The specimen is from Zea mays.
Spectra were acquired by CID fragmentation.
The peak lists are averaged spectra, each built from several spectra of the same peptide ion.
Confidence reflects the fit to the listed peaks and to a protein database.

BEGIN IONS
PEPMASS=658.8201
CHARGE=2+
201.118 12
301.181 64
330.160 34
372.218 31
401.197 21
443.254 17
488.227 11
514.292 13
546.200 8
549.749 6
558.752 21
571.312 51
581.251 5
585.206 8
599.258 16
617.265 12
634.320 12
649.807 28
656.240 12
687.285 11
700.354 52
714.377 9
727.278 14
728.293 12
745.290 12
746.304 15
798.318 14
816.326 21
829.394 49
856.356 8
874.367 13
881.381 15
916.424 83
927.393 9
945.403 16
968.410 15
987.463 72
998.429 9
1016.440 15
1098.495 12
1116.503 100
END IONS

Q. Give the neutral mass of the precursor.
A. 1315.626 Da. Working: subtract the proton mass 1.00728 from the m/z, then multiply by 2.

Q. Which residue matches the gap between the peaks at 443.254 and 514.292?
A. For a gap of 71.038, the match is alanine (A), with residue mass 71.037.

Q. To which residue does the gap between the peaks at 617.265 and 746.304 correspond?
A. A gap of 129.039 fits glutamate (E), residue mass 129.043.

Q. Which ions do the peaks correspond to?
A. 301.181 y3 +PGK | 372.218 y4 +A | 443.254 y5 +A | 514.292 y6 +A | 571.312 y7 +G | 700.354 y8 +E | 829.394 y9 +E | 916.424 y10 +S | 987.463 y11 +A | 1116.503 y12 +E | 558.752 y12^2 | 201.118 b2 +TV | 330.160 b3 +E | 401.197 b4 +A | 488.227 b5 +S | 617.265 b6 +E | 746.304 b7 +E | 874.367 b9 +GA | 945.403 b10 +A | 1016.440 b11 +A | 1098.495 y12-H2O | 549.749 y12-H2O^2 | 599.258 b6-H2O | 728.293 b7-H2O | 856.356 b9-H2O | 927.393 b10-H2O | 998.429 b11-H2O | 649.807 prec-H2O^2

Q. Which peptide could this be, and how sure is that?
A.
* TVEASEEGAAAPGK [99%]

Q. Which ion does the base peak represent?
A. m/z: 1116.503 | Ion: y12 | Description: the last 12 residues (EASEEGAAAPGK), charge 1+